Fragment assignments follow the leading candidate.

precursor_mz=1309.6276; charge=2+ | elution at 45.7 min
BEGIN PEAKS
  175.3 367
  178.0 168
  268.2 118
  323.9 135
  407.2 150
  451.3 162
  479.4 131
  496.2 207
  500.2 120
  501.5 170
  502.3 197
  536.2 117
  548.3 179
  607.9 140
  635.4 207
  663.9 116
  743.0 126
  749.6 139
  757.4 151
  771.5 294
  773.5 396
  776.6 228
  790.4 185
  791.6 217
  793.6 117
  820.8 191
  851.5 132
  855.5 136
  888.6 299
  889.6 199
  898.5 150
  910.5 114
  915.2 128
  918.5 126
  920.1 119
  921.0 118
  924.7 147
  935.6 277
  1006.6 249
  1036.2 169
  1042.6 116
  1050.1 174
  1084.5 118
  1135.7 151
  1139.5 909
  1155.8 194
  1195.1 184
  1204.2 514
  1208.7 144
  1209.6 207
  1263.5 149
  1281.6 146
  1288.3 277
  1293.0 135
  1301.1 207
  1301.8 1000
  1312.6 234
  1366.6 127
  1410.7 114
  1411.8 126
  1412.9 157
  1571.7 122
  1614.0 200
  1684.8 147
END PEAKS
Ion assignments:
175.3	y1
451.3	y3
548.3	y4
790.4	y6
1006.6	y8
1410.7	y11
1139.5	y20²⁺
479.4	b4
536.2	b5
635.4	b6
935.6	b9
1208.7	b12
743.0	b14²⁺
915.2	b17²⁺
1036.2	b19²⁺
773.5	y6-NH3
918.5	b9-NH3
1411.8	y11 iso1
Assignment: LVEHGVNADTGDLYKSENQPFER (confident, 99%)
Share of listed intensity explained: 32%
Backbone bonds with an ion: 12 of 22
Stretches of unproven order: L1-E3, N7-D9, T10-D12, L13-Y14, S16-E17, N18-Q19, F21-E22

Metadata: Sample organism: Methylorubrum extorquens PA1. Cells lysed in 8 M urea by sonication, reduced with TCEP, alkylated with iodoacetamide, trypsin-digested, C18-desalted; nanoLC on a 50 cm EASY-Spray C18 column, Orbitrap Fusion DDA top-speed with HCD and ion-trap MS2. Recorded for this sample: strain: PA1; material: bacterial cells; setting: in planta (Arabidopsis thaliana phyllosphere). enzyme=trypsin. Which instrument and fragmentation? Orbitrap Fusion and HCD. Low-resolution MS/MS; allow 0.5 m/z on fragment masses.